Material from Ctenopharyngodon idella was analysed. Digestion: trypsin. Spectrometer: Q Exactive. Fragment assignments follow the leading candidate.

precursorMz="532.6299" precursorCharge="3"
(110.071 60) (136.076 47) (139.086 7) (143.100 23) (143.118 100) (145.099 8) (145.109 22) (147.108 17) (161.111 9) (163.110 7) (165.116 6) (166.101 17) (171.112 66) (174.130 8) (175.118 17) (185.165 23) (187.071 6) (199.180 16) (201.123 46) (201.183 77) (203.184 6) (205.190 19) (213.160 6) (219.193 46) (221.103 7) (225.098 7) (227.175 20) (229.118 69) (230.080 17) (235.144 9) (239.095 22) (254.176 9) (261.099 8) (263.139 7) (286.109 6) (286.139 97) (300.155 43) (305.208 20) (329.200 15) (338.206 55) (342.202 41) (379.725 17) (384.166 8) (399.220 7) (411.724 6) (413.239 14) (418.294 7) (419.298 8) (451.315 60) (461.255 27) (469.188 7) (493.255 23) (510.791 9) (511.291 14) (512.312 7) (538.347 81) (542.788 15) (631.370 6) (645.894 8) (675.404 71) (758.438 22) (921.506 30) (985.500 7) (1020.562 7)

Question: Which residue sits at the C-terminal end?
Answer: Lysine (K)

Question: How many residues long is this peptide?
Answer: The peptide has 11 residues.

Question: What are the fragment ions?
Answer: 451.315 y1 | 538.347 y2 | 675.404 y3 | 338.206 y3++ | 411.724 y4++ | 985.500 y5 | 493.255 y5++ | 542.788 y6++ | 171.112 b2 | 286.139 b3 | 399.220 b4 | 329.200 y3-H2O++ | 758.438 y4-CH4SO | 379.725 y4-CH4SO++ | 921.506 y5-CH4SO | 461.255 y5-CH4SO++ | 510.791 y6-CH4SO++ | 143.118 a2 | 511.291 precursor-CH4SO+++ | 185.165 int LV-CO | 187.071 int AD | 199.180 int LL-CO | 201.123 int DL-CO | 213.160 int LV | 225.098 int HS | 227.175 int LL | 229.118 int DL | 235.144 int VY-CO | 263.139 int VY | 300.155 int ADL | 342.202 int DLL | 413.239 int ADLL | 110.071 Imm-H | 136.076 Imm-Y | 305.208 whole tag

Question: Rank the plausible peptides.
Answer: VADLLVYM[+15.9949]HSK[+304.2054]
Assignment confidence: secure, 99%

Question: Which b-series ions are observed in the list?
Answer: b2, b3 and b4.

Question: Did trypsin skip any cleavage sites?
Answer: Count: 0.

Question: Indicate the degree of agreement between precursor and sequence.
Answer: m/z calculated: 532.6305. Resulting error: -1.1 ppm.

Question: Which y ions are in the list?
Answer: y1, y2, y3, y4, y5 and y6.